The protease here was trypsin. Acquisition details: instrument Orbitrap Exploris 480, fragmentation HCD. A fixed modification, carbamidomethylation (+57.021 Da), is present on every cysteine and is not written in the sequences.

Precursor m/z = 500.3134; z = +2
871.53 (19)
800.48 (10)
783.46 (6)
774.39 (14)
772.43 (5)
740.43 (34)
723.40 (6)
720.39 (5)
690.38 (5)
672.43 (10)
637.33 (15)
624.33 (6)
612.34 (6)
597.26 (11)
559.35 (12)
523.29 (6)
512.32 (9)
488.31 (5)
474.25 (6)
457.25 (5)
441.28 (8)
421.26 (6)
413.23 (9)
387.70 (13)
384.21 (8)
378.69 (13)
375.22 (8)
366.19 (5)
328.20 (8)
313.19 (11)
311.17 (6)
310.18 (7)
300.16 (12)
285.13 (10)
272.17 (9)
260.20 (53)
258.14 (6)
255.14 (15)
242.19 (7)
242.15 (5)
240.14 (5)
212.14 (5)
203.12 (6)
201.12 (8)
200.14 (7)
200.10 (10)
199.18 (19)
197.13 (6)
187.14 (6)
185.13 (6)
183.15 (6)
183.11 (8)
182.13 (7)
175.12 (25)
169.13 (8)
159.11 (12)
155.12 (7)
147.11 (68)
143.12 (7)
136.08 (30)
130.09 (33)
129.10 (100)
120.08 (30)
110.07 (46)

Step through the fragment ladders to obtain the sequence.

The neutral mass calculated from the precursor m/z 500.3134 and charge 2+ is 998.612 Da.

The y-ion series, read from the C-terminus, with a start of 19.018 (water plus a proton):
y1 147.11: +128.09 = K
y2 260.20: +113.09 = L/I
y3 375.22: +115.02 = D
y4 488.31: +113.09 = L/I
y5 559.35: +71.04 = A
y6 672.43: +113.08 = L/I
y7 800.48: +128.05 = Q
y8 871.53: +71.05 = A
Delta mass, final y ion to intact peptide (MH+): 128.09 = K

b ladder, read from the N-terminal end, beginning with a proton (1.007):
b2 200.14: +199.13 = a gap that could be A + K
b3 328.20: +128.06 = Q
b4 441.28: +113.08 = L/I
b5 512.32: +71.04 = A
b7 740.43: +228.11 = a gap that could be D + L/I, or E + V, or M + P
From the final b ion to the full peptide (MH+, water subtracted): 241.18 = a gap that could be K + L/I

The spectrum is assigned to KAQIALDIK, calculated mass 998.612 Da. Caveat: nothing in these steps tells L from I.

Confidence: 0.99
Marked peaks:
mz,ion
129.10,y1-18
130.09,y1-17
147.11,y1
182.13,b2-18
183.11,b2-17
200.14,b2
212.14,b4-18(2+)
242.19,y2-18
260.20,y2
300.16,ALD internal
311.17,b3-17
313.19,AQI internal
328.20,b3
375.22,y3
441.28,b4
488.31,y4
512.32,b5
559.35,y5
672.43,y6
723.40,b7-17
740.43,b7
783.46,y7-17
800.48,y7
871.53,y8